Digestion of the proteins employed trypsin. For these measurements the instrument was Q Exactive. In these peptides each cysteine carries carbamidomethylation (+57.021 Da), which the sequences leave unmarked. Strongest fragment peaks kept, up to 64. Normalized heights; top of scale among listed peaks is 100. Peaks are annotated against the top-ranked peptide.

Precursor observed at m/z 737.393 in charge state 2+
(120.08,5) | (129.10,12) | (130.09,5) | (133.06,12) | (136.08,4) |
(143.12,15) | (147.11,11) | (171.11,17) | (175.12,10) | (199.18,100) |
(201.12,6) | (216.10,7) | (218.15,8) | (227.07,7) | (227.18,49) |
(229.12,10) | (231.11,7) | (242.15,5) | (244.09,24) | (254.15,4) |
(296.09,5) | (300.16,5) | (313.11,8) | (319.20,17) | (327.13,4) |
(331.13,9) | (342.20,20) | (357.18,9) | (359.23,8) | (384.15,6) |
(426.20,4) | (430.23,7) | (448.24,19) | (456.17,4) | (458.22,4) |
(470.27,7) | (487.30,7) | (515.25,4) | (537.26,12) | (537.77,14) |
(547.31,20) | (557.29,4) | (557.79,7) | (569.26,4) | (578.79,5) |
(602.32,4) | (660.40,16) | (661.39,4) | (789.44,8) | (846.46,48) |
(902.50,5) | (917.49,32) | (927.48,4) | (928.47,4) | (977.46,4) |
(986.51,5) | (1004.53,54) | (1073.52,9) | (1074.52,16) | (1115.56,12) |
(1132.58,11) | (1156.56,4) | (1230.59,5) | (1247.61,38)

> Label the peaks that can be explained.
y1-H2O	129.10
y1-NH3	130.09
y1	147.11
a2	199.18
y2-NH3	201.12
int(QS)	216.10
y2	218.15
b2	227.18
int(LD)	229.12
int(DQ)	244.09
int(GEI)	300.16
int(DQS-H2O)	313.11
y3	319.20
int(DQS)	331.13
b3	342.20
int(LDQ)	357.18
y4-H2O	430.23
y4	448.24
b4	470.27
y5	547.31
b5	557.29
y11-H2O++	557.79
y6	660.40
y7	789.44
y8	846.46
y9	917.49
b9	927.48
y10-H2O	986.51
y10	1004.53
y11-NH3	1115.56
y11	1132.58
y12-NH3	1230.59
y12	1247.61

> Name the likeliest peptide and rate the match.
LLDQSAGEIVETAK
Posterior probability: 0.99
Lower-ranked matches: n/a

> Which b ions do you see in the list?
b2, b3, b4, b5 and b9.

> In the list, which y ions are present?
y1, y2, y3, y4, y5, y6, y7, y8, y9, y10, y11 and y12.